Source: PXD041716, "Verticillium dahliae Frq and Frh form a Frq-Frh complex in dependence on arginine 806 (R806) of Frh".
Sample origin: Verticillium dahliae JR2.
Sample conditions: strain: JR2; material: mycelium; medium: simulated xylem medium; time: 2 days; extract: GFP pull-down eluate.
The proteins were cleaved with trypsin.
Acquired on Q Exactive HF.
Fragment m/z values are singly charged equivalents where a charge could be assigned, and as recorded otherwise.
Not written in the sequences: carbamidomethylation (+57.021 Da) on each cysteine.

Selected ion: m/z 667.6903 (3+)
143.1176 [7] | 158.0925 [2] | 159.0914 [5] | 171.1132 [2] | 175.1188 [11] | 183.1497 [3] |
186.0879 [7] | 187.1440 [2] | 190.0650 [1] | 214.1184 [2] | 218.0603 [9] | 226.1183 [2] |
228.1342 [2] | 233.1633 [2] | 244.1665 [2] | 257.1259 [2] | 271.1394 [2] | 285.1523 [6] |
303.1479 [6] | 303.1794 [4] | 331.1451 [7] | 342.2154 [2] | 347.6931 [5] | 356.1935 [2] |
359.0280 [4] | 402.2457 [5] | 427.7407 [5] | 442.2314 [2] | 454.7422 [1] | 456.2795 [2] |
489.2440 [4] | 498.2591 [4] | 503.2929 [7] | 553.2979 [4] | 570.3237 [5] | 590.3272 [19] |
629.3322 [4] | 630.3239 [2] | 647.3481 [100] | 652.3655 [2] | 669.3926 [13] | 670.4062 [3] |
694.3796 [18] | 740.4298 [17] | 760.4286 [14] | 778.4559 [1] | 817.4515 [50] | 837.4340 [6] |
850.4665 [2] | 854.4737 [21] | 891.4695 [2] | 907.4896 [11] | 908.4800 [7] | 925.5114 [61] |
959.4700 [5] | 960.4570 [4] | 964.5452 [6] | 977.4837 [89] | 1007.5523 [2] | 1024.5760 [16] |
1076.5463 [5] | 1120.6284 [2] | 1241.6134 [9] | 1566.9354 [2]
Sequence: KVDLNVANAVCGIGSTVQR
Match confidence: 99%
Modified residues: only the fixed ones; Chemical formula: C83H145N27O28S; Monoisotopic mass: 2000.0473 Da; Precursor error: +0.9 ppm; Matched intensity: 85%; Bonds covered: 15 of 18; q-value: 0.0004; Observed mass: 2000.049 Da
Peak assignments: 143.12 is int VA-CO, 158.09 is y1-NH3, 171.11 is int VA, 175.12 is y1, 186.09 is int AN, 190.07 is int CG-CO, 214.12 is int NV, 218.06 is int CG, 228.13 is int LN, 257.13 is int ANA, 303.18 is y2, 331.15 is int AVC, 356.19 is int VANA, 402.25 is y3, 427.74 is b8++, 442.23 is int VDLN, 454.74 is b9-NH3++, 456.28 is b4, 489.24 is y9++, 503.29 is y4, 553.30 is b5-NH3, 570.32 is b5, 590.33 is y5, 629.33 is y6-H2O, 630.32 is y6-NH3, 647.35 is y6, 652.37 is b6-NH3, 669.39 is b6, 740.43 is b7, 760.43 is y7, 817.45 is y8, 854.47 is b8, 907.49 is b9-H2O, 908.48 is b9-NH3, 925.51 is b9, 959.47 is y9-H2O, 960.46 is y9-NH3, 977.48 is y9, 1007.55 is b10-NH3, 1024.58 is b10, 1076.55 is y10